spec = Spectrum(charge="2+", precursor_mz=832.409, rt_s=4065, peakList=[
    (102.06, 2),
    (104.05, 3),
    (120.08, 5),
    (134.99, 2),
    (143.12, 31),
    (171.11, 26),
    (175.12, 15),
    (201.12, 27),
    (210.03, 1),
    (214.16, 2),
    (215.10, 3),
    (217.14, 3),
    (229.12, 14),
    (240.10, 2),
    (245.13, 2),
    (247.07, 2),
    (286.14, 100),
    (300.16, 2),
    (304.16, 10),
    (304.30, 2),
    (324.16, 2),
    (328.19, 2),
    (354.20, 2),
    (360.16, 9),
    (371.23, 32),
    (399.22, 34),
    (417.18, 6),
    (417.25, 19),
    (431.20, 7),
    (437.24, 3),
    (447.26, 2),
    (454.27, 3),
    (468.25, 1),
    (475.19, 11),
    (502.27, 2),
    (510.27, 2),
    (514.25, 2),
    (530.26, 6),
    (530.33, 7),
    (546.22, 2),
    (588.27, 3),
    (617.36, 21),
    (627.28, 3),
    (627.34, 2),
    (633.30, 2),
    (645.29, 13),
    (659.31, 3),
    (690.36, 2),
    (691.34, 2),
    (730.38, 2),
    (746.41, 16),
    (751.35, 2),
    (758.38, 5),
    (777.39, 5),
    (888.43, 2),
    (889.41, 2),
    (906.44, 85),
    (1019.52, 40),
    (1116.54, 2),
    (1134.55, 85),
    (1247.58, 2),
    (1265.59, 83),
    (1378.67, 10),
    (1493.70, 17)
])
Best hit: AVDIMDIC[+57.0215]ESILER (confident)
Formula: C69H118N18O25S2; Calculated mass: 1662.7957 Da; Protein: Krueppel-like factor 11 (KLF11, O14901); Protein positions: 14-27
Annotation: 175.12 (y1+), 304.16 (y2+), 417.25 (y3+), 530.33 (y4+), 617.36 (y5+), 746.41 (y6+), 906.44 (y7+), 1019.52 (y8+), 510.27 (y8++), 1134.55 (y9+), 1265.59 (y10+), 633.30 (y10++), 1378.67 (y11+), 1493.70 (y12+), 171.11 (b2+), 286.14 (b3+), 399.22 (b4+), 530.26 (b5+), 645.29 (b6+), 758.38 (b7+), 888.43 (y7-H2O+), 889.41 (y7-NH3+), 1116.54 (y9-H2O+), 627.28 (b6-H2O+), 143.12 (a2+), 371.23 (a4+), 502.27 (a5+), 730.38 (a7+), 201.12 (SI internal), 215.10 (VD internal), 217.14 (IM-CO internal), 229.12 (DI internal), 245.13 (IM internal), 247.07 (MD internal), 328.19 (VDI internal), 360.16 (DIM internal), 475.19 (DIMD internal), 102.06 (Imm-E), 104.05 (Imm-M)

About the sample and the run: The biological material was derived from Homo sapiens. The sample: strain: U2OS; material: cells; method: Q Exactive HF; fraction: F3. Digestion protease: trypsin. Ion dissociation was performed by HCD.